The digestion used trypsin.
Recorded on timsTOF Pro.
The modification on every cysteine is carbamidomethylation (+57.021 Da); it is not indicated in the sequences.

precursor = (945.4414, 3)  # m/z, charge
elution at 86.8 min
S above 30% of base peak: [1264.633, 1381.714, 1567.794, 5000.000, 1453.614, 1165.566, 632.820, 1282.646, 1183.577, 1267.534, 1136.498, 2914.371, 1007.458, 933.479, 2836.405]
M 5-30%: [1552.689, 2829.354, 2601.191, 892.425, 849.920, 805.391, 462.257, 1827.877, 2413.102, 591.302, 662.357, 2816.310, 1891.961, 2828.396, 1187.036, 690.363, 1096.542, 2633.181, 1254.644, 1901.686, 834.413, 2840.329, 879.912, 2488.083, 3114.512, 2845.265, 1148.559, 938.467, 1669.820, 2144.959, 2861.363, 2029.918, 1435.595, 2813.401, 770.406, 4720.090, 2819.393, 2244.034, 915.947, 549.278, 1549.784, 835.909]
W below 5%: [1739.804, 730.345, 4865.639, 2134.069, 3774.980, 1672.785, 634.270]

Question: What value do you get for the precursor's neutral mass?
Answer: Neutral mass = 3 × (m/z − 1.00728) = 2833.302 Da.

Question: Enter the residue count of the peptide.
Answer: Peptide length = 24 residues.

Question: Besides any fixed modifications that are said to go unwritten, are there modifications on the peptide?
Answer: None.

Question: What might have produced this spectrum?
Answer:
* RQTYLGDVYSVVWMEDSDVEDLSK [99%]

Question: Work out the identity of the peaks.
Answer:
  462.257 y4
  591.302 y5
  690.363 y6
  805.391 y7
  892.425 y8
  1007.458 y9
  1136.498 y10
  1267.534 y11
  634.270 y11++
  1453.614 y12
  1552.689 y13
  549.278 b4
  662.357 b5
  834.413 b7
  933.479 b8
  1096.542 b9
  1183.577 b10
  1282.646 b11
  1381.714 b12
  1567.794 b13
  849.920 b14++
  1827.877 b15
  2029.918 b17
  2144.959 b18
  2244.034 b19
  1187.036 b20++
  2488.083 b21
  2601.191 b22
  1435.595 y12-H2O
  1165.566 b10-H2O
  1264.633 b11-H2O
  632.820 b11-H2O++
  1549.784 b13-H2O
  1254.644 a11

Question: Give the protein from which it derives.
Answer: Hemoglobinase (EDS130_LOCUS8779, A0A813Y8U2, Adineta ricciae), residues 262 to 285 (not unique: other genes encoding it, 1).

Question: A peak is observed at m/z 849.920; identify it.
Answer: mz=849.920; ion=b14++; description=the first 14 residues (RQTYLGDVYSVVWM), charge 2+